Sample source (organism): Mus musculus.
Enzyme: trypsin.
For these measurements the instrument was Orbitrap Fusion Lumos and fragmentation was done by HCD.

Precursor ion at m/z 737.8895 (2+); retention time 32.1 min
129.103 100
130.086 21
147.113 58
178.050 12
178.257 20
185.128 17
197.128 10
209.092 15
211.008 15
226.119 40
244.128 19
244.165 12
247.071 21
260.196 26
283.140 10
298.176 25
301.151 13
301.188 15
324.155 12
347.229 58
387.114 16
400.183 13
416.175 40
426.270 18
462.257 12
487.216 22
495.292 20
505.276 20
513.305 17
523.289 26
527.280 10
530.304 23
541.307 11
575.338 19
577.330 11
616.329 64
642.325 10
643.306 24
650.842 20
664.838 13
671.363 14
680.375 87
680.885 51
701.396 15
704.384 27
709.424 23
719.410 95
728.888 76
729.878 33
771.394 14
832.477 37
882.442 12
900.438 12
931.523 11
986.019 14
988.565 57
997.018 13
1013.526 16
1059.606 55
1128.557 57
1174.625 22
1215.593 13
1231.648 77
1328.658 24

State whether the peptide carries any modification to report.
No, none.

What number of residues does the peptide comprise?
14 residues.

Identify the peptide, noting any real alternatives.
DKGDAGVKELDSLK
Confidence in the match: 99%
Other candidates: n/a

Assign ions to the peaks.
129.103 [y1-H2O]; 130.086 [y1-NH3]; 147.113 [y1]; 226.119 [b2-H2O]; 244.128 [b2]; 260.196 [y2]; 283.140 [b3-H2O]; 301.151 [b3]; 347.229 [y3]; 416.175 [b4]; 462.257 [y4]; 487.216 [b5]; 530.304 [y10²⁺]; 575.338 [y5]; 616.329 [y12²⁺]; 643.306 [b7]; 664.838 [b13²⁺]; 671.363 [y13-H2O²⁺]; 680.375 [y13²⁺]; 704.384 [y6]; 728.888 [p-H2O²⁺]; 771.394 [b8]; 832.477 [y7]; 882.442 [b9-H2O]; 900.438 [b9]; 988.565 [y9]; 1013.526 [b10]; 1059.606 [y10]; 1128.557 [b11]; 1174.625 [y11]; 1215.593 [b12]; 1231.648 [y12]; 1328.658 [b13]